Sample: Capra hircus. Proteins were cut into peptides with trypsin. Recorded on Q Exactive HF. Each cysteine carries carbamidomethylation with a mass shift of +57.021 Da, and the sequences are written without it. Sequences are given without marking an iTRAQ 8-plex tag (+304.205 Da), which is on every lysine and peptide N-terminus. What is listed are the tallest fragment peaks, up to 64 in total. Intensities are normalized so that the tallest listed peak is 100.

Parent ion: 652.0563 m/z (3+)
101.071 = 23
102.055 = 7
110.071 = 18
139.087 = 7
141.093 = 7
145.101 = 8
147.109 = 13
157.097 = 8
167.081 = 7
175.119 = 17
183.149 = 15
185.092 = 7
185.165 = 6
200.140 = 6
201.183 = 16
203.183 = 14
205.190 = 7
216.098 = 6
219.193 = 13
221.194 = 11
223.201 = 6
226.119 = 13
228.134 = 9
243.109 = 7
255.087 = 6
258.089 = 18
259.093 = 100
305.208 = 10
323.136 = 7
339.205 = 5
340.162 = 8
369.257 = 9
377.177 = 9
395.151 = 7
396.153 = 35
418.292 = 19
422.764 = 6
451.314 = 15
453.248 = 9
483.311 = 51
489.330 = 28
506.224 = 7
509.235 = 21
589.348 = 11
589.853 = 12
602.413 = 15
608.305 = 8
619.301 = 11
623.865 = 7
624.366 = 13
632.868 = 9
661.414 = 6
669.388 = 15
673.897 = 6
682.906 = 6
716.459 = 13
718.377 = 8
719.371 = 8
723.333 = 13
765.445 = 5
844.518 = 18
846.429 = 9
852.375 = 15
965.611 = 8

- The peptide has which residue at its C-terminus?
  Lysine, K.

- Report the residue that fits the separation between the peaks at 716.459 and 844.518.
  The difference is 128.059, which corresponds to glutamine (Q), residue mass 128.059.

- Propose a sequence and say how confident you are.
  LALNQISQISMK 99%

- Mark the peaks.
  immonium Q = 101.07 | cleaved tag = 305.21 | b1 = 418.29 | y1 = 451.31 | b2 = 489.33 | b3 = 602.41 | y3 = 669.39 | b4 = 716.46 | y4-NH3 = 765.45 | b5 = 844.52

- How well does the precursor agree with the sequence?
  Compared with the calculated m/z (652.0587), the error amounts to -3.7 ppm.

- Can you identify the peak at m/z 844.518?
  For m/z 844.518, the assignment is b5: the first 5 residues (LALNQ), charge 1+.

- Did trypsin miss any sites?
  The peptide contains none.

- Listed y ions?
  y1 and y3.